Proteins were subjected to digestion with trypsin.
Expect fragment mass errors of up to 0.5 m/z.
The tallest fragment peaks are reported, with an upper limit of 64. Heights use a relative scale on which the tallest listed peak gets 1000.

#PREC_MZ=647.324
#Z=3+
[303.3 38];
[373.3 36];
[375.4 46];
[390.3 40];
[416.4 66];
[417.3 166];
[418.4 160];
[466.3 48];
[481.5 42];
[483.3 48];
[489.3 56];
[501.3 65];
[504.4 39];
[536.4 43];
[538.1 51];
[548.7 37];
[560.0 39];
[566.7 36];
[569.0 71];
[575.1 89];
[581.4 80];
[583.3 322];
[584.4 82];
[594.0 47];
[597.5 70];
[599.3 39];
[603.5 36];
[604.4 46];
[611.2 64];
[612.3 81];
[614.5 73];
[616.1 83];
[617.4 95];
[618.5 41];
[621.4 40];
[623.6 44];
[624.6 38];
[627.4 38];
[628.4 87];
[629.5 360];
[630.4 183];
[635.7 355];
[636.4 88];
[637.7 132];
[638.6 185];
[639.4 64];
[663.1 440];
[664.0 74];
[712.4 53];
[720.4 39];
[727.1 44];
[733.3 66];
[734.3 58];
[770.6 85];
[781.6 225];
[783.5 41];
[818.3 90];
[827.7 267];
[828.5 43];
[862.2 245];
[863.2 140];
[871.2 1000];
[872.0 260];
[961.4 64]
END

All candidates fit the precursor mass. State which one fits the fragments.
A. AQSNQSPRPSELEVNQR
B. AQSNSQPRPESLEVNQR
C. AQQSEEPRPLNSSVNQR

The peptide is AQSNSQPRPESLEVNQR (B).

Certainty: 99%
What each peak is: 303.3 y2, 417.3 y3, 536.4 y9 2+, 614.5 y10 2+, 616.1 b6, 663.1 y11 2+, 770.6 y13 2+, 827.7 y14 2+, 871.2 y15 2+